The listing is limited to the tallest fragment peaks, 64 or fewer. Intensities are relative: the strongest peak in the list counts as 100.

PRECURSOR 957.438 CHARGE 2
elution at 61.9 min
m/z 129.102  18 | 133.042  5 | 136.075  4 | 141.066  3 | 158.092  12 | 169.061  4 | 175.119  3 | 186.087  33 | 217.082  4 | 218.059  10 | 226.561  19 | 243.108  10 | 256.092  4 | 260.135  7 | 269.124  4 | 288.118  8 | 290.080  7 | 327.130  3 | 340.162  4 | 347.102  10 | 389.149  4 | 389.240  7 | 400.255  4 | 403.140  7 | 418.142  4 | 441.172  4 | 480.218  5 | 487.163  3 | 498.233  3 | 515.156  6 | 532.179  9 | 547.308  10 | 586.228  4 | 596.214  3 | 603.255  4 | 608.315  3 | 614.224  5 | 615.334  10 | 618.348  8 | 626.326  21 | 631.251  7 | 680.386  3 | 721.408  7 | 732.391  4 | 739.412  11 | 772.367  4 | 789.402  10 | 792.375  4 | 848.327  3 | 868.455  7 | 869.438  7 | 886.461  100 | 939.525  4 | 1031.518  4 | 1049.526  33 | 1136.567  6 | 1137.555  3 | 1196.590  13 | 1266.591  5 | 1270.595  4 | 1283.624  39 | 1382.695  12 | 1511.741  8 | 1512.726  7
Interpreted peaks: 389.240: y3 +KLE | 547.308: y5 +GT | 618.348: y6 +A | 732.391: y7 +N | 789.402: y8 +G | 886.461: y9 +P | 1049.526: y10 +Y | 1196.590: y11 +F | 1283.624: y12 +S | 1382.695: y13 +V | 1511.741: y14 +E | 186.087: b2 +NA | 243.108: b3 +G | 403.140: b4 +C(cam) | 532.179: b5 +E | 631.251: b6 +V | 868.455: y9-18 | 869.438: y9-17 | 1031.518: y10-18 | 1266.591: y12-17 | 169.061: b2-17 | 515.156: b5-17 | 614.224: b6-17 | 848.327: b8-17 | 158.092: a2 | 603.255: a6 | 218.059: int. GC(cam) | 269.124: int. PGN | 290.080: int. C(cam)E | 340.162: int. PGNA | 347.102: int. GC(cam)E | 389.149: int. C(cam)EV | 400.255: int. GTKL | 418.142: int. AGC(cam)E | 498.233: int. PGNAGT | 133.042: immonium C(cam) | 136.075: immonium Y
Assignment: NAGC(cam)EVSFYPGNAGTKLE [0.99]
Mods: carbamidomethylation on C4
Intensity explained: 71%
Cleavages seen: 13 of 17
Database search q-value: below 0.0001
Protein: phosphoribosylamine--glycine ligase (Ferpe_1968, H9UES3)
Residues: 28-45
Stretches of unproven order: N1-A2, G14-T15, K16-E18

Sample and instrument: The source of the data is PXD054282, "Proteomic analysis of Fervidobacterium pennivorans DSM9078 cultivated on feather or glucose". Sample origin: Fervidobacterium pennivorans DSM 9078. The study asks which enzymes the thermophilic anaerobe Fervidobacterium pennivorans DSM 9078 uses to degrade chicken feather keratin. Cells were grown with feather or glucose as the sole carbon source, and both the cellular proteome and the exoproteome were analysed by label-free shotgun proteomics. Protease for the digest: trypsin. Mass spectrometer used: Orbitrap Exploris 480.